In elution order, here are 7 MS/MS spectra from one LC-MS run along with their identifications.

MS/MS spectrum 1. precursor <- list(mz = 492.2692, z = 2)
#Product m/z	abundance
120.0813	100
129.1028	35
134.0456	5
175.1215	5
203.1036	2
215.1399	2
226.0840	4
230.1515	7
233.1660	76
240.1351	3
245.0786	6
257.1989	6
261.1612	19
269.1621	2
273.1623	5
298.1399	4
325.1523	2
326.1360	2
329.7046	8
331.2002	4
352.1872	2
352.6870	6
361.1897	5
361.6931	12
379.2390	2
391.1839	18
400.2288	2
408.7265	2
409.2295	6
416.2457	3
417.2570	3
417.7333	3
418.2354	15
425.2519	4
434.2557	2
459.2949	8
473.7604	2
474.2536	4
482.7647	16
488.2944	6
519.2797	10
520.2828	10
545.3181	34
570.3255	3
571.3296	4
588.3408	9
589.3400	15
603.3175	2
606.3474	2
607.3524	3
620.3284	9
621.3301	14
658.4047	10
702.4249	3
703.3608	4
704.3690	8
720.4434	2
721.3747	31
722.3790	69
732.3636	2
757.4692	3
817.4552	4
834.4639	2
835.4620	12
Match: (-17.03)-QDVLGANKR (high, 90%)
Marked peaks: 175.1215 is y1; 417.2570 is y3; 488.2944 is y4; 545.3181 is y5; 273.1623 is y5++; 658.4047 is y6; 329.7046 is y6++; 757.4692 is y7; 379.2390 is y7++; 326.1360 is b3; 400.2288 is y3-NH3; 298.1399 is a3
Further peaks fit a co-eluting peptide: FLTTKKED, 2+, precursor 491.27. Ions: 134.0456 is y1; 261.1612 is b2; 391.1839 is y3; 519.2797 is y4; 620.3284 is y5; 721.3747 is y6; 834.4639 is y7

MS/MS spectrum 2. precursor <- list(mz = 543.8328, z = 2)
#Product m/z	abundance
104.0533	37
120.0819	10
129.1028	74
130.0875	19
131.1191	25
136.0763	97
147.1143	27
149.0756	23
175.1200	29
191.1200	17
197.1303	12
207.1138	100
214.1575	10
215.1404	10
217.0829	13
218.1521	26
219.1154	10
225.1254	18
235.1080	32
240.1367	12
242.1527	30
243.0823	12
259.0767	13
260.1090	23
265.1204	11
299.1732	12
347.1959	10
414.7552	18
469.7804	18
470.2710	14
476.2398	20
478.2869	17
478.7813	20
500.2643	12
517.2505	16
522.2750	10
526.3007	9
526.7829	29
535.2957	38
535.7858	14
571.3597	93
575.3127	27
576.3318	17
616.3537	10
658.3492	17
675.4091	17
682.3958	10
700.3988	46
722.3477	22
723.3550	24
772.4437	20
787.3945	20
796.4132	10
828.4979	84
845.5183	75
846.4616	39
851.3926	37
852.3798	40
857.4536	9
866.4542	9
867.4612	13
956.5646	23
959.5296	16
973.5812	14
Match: IQGIVTEAKK (very high, 99%)
Marked peaks: 147.1143 is y1; 675.4091 is y6; 845.5183 is y8; 973.5812 is y9; 242.1527 is b2; 299.1732 is b3; 129.1028 is y1-H2O; 130.0875 is y1-NH3; 828.4979 is y8-NH3; 478.2869 is y9-H2O++; 478.7813 is y9-NH3++; 225.1254 is b2-NH3; 214.1575 is a2
Further peaks fit a co-eluting peptide: AYEM(+15.99)VEEAK, 2+, precursor 543.25. Ions: 218.1521 is y2; 235.1080 is b2; 347.1959 is y3; 476.2398 is y4; 575.3127 is y5; 722.3477 is y6; 851.3926 is y7

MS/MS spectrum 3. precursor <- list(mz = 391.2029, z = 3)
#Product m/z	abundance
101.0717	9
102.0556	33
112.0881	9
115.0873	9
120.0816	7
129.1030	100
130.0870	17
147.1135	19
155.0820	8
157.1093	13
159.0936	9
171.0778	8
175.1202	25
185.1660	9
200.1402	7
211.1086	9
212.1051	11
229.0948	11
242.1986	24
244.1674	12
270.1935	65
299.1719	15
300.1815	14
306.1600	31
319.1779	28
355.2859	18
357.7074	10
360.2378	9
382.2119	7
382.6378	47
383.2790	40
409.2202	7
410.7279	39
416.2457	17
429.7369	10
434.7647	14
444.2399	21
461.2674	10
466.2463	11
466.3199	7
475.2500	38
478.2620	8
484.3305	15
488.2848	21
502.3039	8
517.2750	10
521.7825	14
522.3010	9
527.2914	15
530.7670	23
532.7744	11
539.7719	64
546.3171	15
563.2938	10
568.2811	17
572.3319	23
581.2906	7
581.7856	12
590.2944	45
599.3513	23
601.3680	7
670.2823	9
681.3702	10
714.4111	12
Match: ESPGSPAWGRK (high, 90%)
Marked peaks: 147.1135 is y1; 360.2378 is y3; 546.3171 is y4; 714.4111 is y6; 357.7074 is y6++; 429.7369 is y8++; 478.2620 is y9++; 319.1779 is y9+++; 521.7825 is y10++; 129.1030 is y1-H2O; 130.0870 is y1-NH3; 102.0556 is a1; 112.0881 is Imm-R-NH3; 159.0936 is Imm-W
Further peaks fit a co-eluting peptide: RTWKPNLQK, 3+, precursor 390.90. Ions: 444.2399 is b3; 502.3039 is y4; 572.3319 is b4; 599.3513 is y5

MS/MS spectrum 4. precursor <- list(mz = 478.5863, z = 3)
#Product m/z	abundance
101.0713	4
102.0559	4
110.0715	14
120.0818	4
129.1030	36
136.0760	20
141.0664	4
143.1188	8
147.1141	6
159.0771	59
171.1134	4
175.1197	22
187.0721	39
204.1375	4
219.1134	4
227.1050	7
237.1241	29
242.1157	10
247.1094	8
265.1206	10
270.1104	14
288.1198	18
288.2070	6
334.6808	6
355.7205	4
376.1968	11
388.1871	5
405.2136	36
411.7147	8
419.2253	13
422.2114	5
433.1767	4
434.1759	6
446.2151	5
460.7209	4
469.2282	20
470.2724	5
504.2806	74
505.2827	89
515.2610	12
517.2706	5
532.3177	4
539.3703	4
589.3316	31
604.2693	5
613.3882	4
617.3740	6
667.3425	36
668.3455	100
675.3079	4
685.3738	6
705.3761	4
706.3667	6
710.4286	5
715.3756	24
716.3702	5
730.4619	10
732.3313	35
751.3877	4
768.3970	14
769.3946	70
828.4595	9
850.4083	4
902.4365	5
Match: SRGSESAGIGLGSAGK (high, 90%)
Marked peaks: 147.1141 is y1; 204.1375 is y2; 419.2253 is y5; 532.3177 is y6; 589.3316 is y7; 604.2693 is b6; 675.3079 is b7; 732.3313 is b8; 902.4365 is b10; 129.1030 is y1-H2O; 515.2610 is y12-NH3++; 102.0559 is Imm-E
Further peaks fit a co-eluting peptide: DATYVTER, 2+, precursor 477.73. Ions: 175.1197 is y1; 187.0721 is b2; 288.1198 is b3; 405.2136 is y3; 504.2806 is y4; 667.3425 is y5; 768.3970 is y6

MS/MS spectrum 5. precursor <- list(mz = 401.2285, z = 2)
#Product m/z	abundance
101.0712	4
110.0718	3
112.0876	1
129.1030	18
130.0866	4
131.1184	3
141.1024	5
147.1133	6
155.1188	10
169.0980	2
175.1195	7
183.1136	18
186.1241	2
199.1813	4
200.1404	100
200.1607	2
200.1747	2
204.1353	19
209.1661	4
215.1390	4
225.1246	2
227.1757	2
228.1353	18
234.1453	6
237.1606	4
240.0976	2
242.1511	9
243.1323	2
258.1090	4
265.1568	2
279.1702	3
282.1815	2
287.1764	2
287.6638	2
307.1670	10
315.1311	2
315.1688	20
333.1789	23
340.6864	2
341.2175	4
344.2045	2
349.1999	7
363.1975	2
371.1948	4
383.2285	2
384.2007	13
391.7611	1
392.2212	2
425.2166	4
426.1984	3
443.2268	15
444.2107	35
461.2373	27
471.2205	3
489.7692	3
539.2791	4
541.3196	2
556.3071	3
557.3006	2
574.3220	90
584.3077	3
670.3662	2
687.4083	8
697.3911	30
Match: NLLQEGK (very high, 99%)
Marked peaks: 147.1133 is y1; 204.1353 is y2; 333.1789 is y3; 461.2373 is y4; 574.3220 is y5; 287.6638 is y5++; 687.4083 is y6; 344.2045 is y6++; 228.1353 is b2; 341.2175 is b3; 129.1030 is y1-H2O; 130.0866 is y1-NH3; 186.1241 is y2-H2O; 315.1688 is y3-H2O; 443.2268 is y4-H2O; 444.2107 is y4-NH3; 556.3071 is y5-H2O; 557.3006 is y5-NH3; 200.1404 is a2; 392.2212 is precursor-H2O++; 199.1813 is int(LL-CO); 227.1757 is int(LL); 240.0976 is int(QE-H2O); 242.1511 is int(LQ); 258.1090 is int(QE); 315.1311 is int(QEG); 371.1948 is int(LQE); 101.0712 is Imm-Q

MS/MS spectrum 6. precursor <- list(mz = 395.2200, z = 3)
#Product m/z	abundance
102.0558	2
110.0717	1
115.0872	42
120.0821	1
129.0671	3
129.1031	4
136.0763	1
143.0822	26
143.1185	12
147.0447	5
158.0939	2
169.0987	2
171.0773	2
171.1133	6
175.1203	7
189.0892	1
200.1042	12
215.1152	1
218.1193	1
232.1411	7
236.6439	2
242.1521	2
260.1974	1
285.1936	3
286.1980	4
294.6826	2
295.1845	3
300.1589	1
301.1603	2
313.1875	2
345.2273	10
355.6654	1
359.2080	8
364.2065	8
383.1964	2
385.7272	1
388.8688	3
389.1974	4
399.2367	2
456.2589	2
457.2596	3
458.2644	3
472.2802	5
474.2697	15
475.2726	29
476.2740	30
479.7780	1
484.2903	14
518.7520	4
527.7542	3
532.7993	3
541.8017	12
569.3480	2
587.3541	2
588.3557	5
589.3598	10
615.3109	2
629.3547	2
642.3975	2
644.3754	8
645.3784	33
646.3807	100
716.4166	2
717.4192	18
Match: TDLREPLSPR (high, 90%)
Marked peaks: 175.1203 is y1; 359.2080 is y3; 472.2802 is y4; 236.6439 is y4++; 569.3480 is y5; 484.2903 is y8++; 541.8017 is y9++; 615.3109 is b5; 158.0939 is y1-NH3; 532.7993 is y9-H2O++; 189.0892 is a2; 102.0558 is Imm-E
Further peaks fit a co-eluting peptide: AAGLEIGR, 2+, precursor 393.73. Ions: 143.0822 is b2; 200.1042 is b3; 232.1411 is y2; 313.1875 is b4; 345.2273 is y3; 474.2697 is y4; 587.3541 is y5; 644.3754 is y6

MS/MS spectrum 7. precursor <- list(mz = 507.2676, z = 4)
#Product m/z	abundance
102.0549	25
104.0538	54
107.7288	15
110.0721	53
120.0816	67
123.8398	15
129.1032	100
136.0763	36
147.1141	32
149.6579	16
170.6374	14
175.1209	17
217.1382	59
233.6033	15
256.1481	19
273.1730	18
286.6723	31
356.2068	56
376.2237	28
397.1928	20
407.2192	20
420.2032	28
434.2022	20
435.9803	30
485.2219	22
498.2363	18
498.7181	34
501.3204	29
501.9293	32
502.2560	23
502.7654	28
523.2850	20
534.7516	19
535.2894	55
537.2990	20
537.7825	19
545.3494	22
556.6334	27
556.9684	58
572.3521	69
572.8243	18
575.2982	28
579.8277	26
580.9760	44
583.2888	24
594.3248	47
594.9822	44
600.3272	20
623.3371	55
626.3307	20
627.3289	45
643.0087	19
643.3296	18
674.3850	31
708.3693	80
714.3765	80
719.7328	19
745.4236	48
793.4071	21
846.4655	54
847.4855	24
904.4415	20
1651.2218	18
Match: MLNHEEKAQVTAEIREK (very high, 99%)
Marked peaks: 147.1141 is y1; 545.3494 is y4; 273.1730 is y4++; 674.3850 is y5; 745.4236 is y6; 846.4655 is y7; 537.2990 is y9++; 572.8243 is y10++; 556.6334 is y14+++; 129.1032 is y1-H2O; 217.1382 is a2; 502.7654 is precursor-H2O++++; 102.0549 is Imm-E; 104.0538 is Imm-M; 110.0721 is Imm-H
Further peaks fit a co-eluting peptide: ARQPFNVNAFTQK, 3+, precursor 507.61. Ions: 356.2068 is b3; 376.2237 is y3; 594.3248 is y5; 600.3272 is b5; 708.3693 is y6; 714.3765 is b6

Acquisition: Sample source (organism): Acididesulfobacillus acetoxydans. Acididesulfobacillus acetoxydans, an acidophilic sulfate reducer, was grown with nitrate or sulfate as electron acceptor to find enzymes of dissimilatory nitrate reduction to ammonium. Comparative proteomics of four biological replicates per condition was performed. Sample conditions: strain: DSM 29876; material: cells; medium: anoxic basal medium with glycerol and yeast extract; time: mid-exponential phase; treatment: sulfate as electron acceptor (20 mM sulfate). Digestion was done with trypsin. Acquisition: HCD on Orbitrap Exploris 480.